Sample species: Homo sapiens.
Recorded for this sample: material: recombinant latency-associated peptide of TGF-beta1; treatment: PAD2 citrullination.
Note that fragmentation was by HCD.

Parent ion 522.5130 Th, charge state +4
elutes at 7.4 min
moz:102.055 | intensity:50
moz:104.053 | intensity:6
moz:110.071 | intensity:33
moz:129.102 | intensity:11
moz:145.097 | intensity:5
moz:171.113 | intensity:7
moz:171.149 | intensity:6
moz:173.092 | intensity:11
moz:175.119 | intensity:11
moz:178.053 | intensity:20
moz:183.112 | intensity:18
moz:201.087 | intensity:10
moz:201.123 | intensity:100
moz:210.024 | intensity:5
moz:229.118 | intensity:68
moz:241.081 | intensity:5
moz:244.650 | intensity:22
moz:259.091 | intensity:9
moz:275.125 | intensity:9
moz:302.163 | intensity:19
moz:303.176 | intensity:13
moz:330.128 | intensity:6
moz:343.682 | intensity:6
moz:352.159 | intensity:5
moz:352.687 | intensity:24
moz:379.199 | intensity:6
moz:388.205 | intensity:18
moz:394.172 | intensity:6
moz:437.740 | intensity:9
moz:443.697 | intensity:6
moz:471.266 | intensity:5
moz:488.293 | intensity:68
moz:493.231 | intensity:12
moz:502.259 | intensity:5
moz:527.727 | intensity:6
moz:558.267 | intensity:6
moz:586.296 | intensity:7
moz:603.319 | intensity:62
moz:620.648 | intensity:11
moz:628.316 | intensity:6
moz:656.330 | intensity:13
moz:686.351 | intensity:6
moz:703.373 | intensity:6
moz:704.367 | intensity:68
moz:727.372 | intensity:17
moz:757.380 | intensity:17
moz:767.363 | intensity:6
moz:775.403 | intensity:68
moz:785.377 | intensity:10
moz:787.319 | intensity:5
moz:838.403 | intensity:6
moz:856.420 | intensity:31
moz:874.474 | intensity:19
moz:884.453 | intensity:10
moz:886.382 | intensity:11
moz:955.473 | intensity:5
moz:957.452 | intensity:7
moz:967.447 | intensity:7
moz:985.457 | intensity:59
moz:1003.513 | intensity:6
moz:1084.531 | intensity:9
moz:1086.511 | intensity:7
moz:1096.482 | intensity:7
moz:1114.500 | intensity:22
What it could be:
* VEVVRDGEAEEVATN[Deamidated]GKQR	0.99
Organism: Homo sapiens
Measured neutral mass: 2086.023 Da
Marked peaks:
moz:102.055 | intensity:50 | label:imm E
moz:104.053 | intensity:6 | label:unknown
moz:110.071 | intensity:33 | label:unknown
moz:129.102 | intensity:11 | label:unknown
moz:145.097 | intensity:5 | label:internal AT-CO
moz:171.113 | intensity:7 | label:internal VA
moz:171.149 | intensity:6 | label:unknown
moz:173.092 | intensity:11 | label:internal AT
moz:175.119 | intensity:11 | label:y(1)
moz:178.053 | intensity:20 | label:unknown
moz:183.112 | intensity:18 | label:unknown
moz:201.087 | intensity:10 | label:internal EA
moz:201.123 | intensity:100 | label:a(2)
moz:210.024 | intensity:5 | label:unknown
moz:229.118 | intensity:68 | label:b(2)
moz:241.081 | intensity:5 | label:internal EE-H2O
moz:244.650 | intensity:22 | label:y(4)²⁺
moz:259.091 | intensity:9 | label:internal EE
moz:275.125 | intensity:9 | label:unknown
moz:302.163 | intensity:19 | label:y(5)²⁺
moz:303.176 | intensity:13 | label:y(2)
moz:330.128 | intensity:6 | label:internal EAE
moz:343.682 | intensity:6 | label:y(6)-H2O²⁺
moz:352.159 | intensity:5 | label:unknown
moz:352.687 | intensity:24 | label:y(6)²⁺
moz:379.199 | intensity:6 | label:y(7)-H2O²⁺
moz:388.205 | intensity:18 | label:y(7)²⁺
moz:394.172 | intensity:6 | label:unknown
moz:437.740 | intensity:9 | label:y(8)²⁺
moz:443.697 | intensity:6 | label:unknown
moz:471.266 | intensity:5 | label:y(4)-NH3
moz:488.293 | intensity:68 | label:y(4)
moz:493.231 | intensity:12 | label:unknown
moz:502.259 | intensity:5 | label:y(9)²⁺
moz:527.727 | intensity:6 | label:unknown
moz:558.267 | intensity:6 | label:y(10)-NH3²⁺
moz:586.296 | intensity:7 | label:y(5)-NH3
moz:603.319 | intensity:62 | label:y(5)
moz:620.648 | intensity:11 | label:unknown
moz:628.316 | intensity:6 | label:unknown
moz:656.330 | intensity:13 | label:unknown
moz:686.351 | intensity:6 | label:y(6)-H2O
moz:703.373 | intensity:6 | label:unknown
moz:704.367 | intensity:68 | label:y(6)
moz:727.372 | intensity:17 | label:unknown
moz:757.380 | intensity:17 | label:unknown
moz:767.363 | intensity:6 | label:unknown
moz:775.403 | intensity:68 | label:y(7)
moz:785.377 | intensity:10 | label:unknown
moz:787.319 | intensity:5 | label:unknown
moz:838.403 | intensity:6 | label:unknown
moz:856.420 | intensity:31 | label:unknown
moz:874.474 | intensity:19 | label:y(8)
moz:884.453 | intensity:10 | label:unknown
moz:886.382 | intensity:11 | label:unknown
moz:955.473 | intensity:5 | label:b(9)
moz:957.452 | intensity:7 | label:unknown
moz:967.447 | intensity:7 | label:unknown
moz:985.457 | intensity:59 | label:unknown
moz:1003.513 | intensity:6 | label:y(9)
moz:1084.531 | intensity:9 | label:b(10)
moz:1086.511 | intensity:7 | label:unknown
moz:1096.482 | intensity:7 | label:unknown
moz:1114.500 | intensity:22 | label:unknown